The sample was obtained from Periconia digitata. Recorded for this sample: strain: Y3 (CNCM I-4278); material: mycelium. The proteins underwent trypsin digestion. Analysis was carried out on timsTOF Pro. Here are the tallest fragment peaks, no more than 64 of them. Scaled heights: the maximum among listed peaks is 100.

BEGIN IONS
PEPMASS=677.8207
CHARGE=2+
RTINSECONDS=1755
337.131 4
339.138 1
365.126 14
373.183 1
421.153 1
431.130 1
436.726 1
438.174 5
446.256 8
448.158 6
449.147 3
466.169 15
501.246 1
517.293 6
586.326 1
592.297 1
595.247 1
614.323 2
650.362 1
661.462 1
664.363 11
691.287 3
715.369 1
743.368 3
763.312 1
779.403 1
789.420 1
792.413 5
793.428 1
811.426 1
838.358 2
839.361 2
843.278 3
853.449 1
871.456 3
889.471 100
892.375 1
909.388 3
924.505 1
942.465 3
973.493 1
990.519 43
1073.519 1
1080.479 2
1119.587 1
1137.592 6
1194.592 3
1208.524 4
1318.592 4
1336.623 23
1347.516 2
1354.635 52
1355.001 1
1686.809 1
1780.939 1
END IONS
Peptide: C[Carbamidomethyl]GFTPQFAGLEK, probability 0.99
Mods: carbamidomethylation on C1; Mass error: -8.8 ppm; Matched intensity: 81%; Organism: Periconia digitata; Neutral mass: 1353.627 Da; Order not shown by the fragments: G9-E11
Peak assignments: 889.471 y8; 1354.635 precursor; 990.519 y9; 466.169 b4; 365.126 b3; 664.363 y6; 446.256 y4; 1137.592 y10; 448.158 b4-18; 517.293 y5; 792.413 y7; 438.174 a4; 1208.524 b11; 337.131 a3; 909.388 b8; 871.456 y8-18; 1194.592 y11; 691.287 b6; 838.358 b7; 614.323 int. PQFAGL; 1119.587 y10-18; 373.183 int. PQF; 501.246 int. PQFAG; 892.375 b8-17; 973.493 y9-17; 436.726 y8-17^2+